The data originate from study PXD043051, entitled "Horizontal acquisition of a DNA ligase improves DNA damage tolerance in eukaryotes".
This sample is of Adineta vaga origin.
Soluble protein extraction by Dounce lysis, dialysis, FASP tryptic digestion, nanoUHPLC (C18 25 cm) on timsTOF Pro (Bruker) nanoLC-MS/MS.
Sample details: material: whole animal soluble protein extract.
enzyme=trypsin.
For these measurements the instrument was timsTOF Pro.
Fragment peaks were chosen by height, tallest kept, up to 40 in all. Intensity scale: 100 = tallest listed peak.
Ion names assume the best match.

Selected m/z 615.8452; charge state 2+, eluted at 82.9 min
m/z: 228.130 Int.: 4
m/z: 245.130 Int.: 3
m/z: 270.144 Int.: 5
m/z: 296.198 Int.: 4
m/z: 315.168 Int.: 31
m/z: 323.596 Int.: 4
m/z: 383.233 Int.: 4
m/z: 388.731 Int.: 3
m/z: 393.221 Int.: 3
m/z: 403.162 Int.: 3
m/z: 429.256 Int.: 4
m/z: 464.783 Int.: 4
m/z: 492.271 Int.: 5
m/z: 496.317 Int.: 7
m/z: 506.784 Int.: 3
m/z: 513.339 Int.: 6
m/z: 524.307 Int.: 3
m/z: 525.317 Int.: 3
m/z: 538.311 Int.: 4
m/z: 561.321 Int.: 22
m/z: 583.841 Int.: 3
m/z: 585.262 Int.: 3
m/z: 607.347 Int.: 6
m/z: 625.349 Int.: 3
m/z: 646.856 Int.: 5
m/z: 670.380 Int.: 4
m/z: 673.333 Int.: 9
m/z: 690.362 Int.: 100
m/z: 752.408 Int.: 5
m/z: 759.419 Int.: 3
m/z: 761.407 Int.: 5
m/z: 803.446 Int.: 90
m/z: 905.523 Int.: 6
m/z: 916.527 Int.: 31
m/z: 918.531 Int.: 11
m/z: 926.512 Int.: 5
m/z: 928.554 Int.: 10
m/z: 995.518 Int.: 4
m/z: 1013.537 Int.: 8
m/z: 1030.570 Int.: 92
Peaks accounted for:
561.321  y4
690.362  y5
803.446  y6
916.527  y7
1030.570  y8
315.168  b3
670.380  b6
673.333  y5-NH3
393.221  y6-H2O++
1013.537  y8-NH3
506.784  y8-H2O++
524.307  b5-NH3
Plausible peptides: {"SLNLIEC[Carbamidomethyl]LLR": "firm"}
Mods: carbamidomethylation on C7
Calculated monoisotopic mass: 1229.6802 Da
Precursor error: -3.5 ppm
Explained intensity: 75%
Measured neutral mass: 1229.676 Da
Residues the ladder does not order: S1-L2, C7-R10